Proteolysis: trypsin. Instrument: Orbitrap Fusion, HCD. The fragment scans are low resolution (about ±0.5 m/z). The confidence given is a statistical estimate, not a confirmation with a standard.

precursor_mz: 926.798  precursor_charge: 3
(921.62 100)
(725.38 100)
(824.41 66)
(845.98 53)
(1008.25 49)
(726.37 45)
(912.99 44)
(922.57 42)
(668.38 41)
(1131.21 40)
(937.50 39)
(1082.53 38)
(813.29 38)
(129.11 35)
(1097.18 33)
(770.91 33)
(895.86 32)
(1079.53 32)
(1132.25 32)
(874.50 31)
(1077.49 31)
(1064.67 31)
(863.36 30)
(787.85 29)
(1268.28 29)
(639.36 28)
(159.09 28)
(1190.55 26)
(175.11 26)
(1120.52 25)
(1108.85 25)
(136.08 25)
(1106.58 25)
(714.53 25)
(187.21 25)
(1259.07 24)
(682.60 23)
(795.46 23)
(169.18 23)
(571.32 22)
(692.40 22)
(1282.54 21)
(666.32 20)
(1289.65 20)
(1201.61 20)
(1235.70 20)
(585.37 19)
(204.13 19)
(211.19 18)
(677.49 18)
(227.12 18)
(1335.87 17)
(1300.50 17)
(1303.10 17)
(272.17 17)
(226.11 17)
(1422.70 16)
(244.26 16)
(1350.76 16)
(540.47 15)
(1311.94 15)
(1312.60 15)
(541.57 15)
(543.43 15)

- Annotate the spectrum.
  175.11  y1
571.32  y5
668.38  y6
725.38  y7
824.41  y8
937.50  y9
1268.28  y26^2
845.98  y26^3
639.36  b6
795.46  b8
585.37  b12^2
1282.54  b13
677.49  b14^2
921.62  b19^2
1190.55  b25^2
1303.10  b27^2
226.11  b2-H2O
227.12  b2-NH3
1259.07  b26^2 or y26-H2O^2
726.37  y7 M+1

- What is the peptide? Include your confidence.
  1. KDPQGLGVTSDAIADACQALVGPTAHSR | 0.99

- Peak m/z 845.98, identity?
  At m/z 845.98 the ion is y26^3, which denotes the last 26 residues (PQGLGVTSDAIADACQALVGPTAHSR), charge 3+.

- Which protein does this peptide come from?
  HECT domain E3 ubiquitin protein ligase 4 (Hectd4, E9Q2E4), residues 3371 to 3398.

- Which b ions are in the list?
  b6, b8, b12, b13, b14, b19, b25 and b27.

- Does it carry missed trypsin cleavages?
  1 (after K1).